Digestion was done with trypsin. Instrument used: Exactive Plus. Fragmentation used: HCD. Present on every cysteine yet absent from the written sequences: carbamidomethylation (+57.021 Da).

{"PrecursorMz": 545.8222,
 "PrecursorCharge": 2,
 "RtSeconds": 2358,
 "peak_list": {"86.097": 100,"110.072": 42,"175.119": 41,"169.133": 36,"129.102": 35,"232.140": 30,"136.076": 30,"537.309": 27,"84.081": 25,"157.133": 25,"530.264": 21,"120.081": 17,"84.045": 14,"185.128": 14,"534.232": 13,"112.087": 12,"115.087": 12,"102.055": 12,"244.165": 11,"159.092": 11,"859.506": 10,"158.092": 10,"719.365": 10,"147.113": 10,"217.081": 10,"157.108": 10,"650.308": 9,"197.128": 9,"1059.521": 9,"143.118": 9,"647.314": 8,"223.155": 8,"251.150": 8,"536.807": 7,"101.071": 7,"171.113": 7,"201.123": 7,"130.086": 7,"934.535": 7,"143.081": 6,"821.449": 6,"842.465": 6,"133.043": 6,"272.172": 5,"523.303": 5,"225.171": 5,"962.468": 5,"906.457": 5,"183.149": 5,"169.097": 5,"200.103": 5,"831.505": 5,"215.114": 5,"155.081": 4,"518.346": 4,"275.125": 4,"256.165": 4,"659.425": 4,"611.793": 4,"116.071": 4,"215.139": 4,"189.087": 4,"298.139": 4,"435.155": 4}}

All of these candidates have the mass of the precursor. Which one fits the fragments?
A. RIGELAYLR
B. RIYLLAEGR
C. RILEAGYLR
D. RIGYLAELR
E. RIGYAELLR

B - RIYLLAEGR.

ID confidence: high
Peak labels: 84.05 (imm. E-H2O) | 86.10 (imm. L/I) | 102.06 (imm. E) | 112.09 (imm. R-NH3) | 136.08 (imm. Y) | 157.11 (y1-H2O) | 158.09 (y1-NH3) | 175.12 (y1) | 215.11 (y2-NH3) | 232.14 (y2) | 537.31 (p-NH3^2+) | 659.43 (b5) | 821.45 (y7) | 831.51 (a7) | 859.51 (b7) | 934.54 (y8)